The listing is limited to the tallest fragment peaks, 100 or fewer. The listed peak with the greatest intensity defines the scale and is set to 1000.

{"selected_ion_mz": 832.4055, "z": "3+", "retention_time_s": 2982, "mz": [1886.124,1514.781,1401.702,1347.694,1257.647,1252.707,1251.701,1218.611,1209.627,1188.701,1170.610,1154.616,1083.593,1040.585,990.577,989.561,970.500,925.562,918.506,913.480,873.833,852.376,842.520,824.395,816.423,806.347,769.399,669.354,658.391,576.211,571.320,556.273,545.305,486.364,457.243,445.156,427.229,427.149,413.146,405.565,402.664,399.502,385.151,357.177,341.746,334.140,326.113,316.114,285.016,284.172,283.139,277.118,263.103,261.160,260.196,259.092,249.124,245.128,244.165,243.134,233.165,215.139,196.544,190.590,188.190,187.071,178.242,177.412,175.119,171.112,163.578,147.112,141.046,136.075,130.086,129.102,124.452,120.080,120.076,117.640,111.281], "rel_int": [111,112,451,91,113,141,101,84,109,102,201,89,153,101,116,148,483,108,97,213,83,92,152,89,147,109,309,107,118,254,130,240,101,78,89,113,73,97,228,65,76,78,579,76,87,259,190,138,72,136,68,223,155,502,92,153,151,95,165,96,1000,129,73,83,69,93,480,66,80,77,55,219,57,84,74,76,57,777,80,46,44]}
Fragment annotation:
immonium F: 120.08
y1-H2O+: 129.10
y1-NH3+: 130.09
y1+: 147.11
internal IG: 171.11
internal EG: 187.07
internal EI-CO: 215.14
a2+: 233.17
internal EI: 243.13
internal PF: 245.13
internal FE-CO: 249.12
internal EE: 259.09
b2+: 261.16
internal FE: 277.12
y2+: 284.17
internal EGE: 316.11
internal FEG: 334.14
y3+: 427.23
internal EGEE: 445.16
y7++: 457.24
y4+: 556.27
y5+: 669.35
y6+: 816.42
b7+: 852.38
y7+: 913.48
y8+: 970.50
y9+: 1083.59
y10+: 1170.61
y11+: 1257.65
y13+: 1401.70
y14+: 1514.78
Proposed peptide: FIFEGEEEIGSSSLGPFIEE(+14.02)HK (prob. 85%); or none of these (prob. 15%)
Elemental formula: C114H167N25O38
Theoretical neutral mass: 2494.1904 Da
Explained intensity: 53%
Cleavages seen: 15 of 21
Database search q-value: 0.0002
Measured neutral mass: 2494.195 Da
Residues whose order the peaks leave open: F1-I2, F3-E7, G10-S11

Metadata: The sample derives from Prevotella intermedia ATCC 25611 = DSM 20706. Sample conditions: strain: ATCC 25611; medium: brain-heart infusion and tryptic soy broth with hemin, vitamin K and cysteine; time: 24 h growth. The proteins were cleaved with trypsin. The measurements were made on Orbitrap Fusion Lumos.